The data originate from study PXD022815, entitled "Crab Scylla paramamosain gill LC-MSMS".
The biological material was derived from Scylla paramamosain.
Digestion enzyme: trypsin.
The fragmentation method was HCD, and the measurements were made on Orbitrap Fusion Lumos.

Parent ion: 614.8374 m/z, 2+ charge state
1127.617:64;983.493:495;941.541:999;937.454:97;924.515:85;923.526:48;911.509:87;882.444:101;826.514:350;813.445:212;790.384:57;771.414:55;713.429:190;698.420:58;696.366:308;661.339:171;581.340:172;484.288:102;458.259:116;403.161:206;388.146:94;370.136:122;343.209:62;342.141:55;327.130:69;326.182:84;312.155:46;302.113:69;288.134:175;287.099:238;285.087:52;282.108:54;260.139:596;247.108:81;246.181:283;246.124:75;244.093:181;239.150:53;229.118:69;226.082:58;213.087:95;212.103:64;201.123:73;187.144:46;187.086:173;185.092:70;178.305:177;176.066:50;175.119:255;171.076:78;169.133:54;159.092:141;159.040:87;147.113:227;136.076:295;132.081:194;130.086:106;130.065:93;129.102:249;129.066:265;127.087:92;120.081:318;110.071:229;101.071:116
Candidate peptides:
  TWDLVRPDVK | 99%
Modifications: none | Chemical formula: C56H89N15O16 | Calculated mass: 1227.6612 Da | Backbone bonds with an ion: 7 of 9 | Source protein: Globin domain-containing protein (O3P69_006934, A0AAW0U1K1) | Position in protein: 53-62 | Species: Scylla paramamosain | Residues the ladder does not order: V5-R6, P7-D8
Interpreted peaks:
1127.617:64 "y9";983.493:495 "b8";941.541:999 "y8";937.454:97 "unassigned";924.515:85 "y8-NH3";923.526:48 "y8-H2O";911.509:87 "unassigned";882.444:101 "unassigned";826.514:350 "y7";813.445:212 "unassigned";790.384:57 "unassigned";771.414:55 "b6";713.429:190 "y6";698.420:58 "unassigned";696.366:308 "unassigned";661.339:171 "unassigned";581.340:172 "unassigned";484.288:102 "int DLVR";458.259:116 "y4";403.161:206 "b3";388.146:94 "unassigned";370.136:122 "unassigned";343.209:62 "unassigned";342.141:55 "unassigned";327.130:69 "unassigned";326.182:84 "unassigned";312.155:46 "int PDV";302.113:69 "int WD";288.134:175 "b2";287.099:238 "unassigned";285.087:52 "unassigned";282.108:54 "unassigned";260.139:596 "a2";247.108:81 "unassigned";246.181:283 "y2";246.124:75 "unassigned";244.093:181 "unassigned";239.150:53 "unassigned";229.118:69 "int DL";226.082:58 "unassigned";213.087:95 "int PD";212.103:64 "unassigned";201.123:73 "int DL-CO";187.144:46 "unassigned";187.086:173 "unassigned";185.092:70 "int PD-CO";178.305:177 "unassigned";176.066:50 "unassigned";175.119:255 "unassigned";171.076:78 "unassigned";169.133:54 "unassigned";159.092:141 "immonium W";159.040:87 "unassigned";147.113:227 "y1";136.076:295 "unassigned";132.081:194 "unassigned";130.086:106 "y1-NH3";130.065:93 "unassigned";129.102:249 "y1-H2O";129.066:265 "unassigned";127.087:92 "unassigned";120.081:318 "unassigned";110.071:229 "unassigned";101.071:116 "unassigned"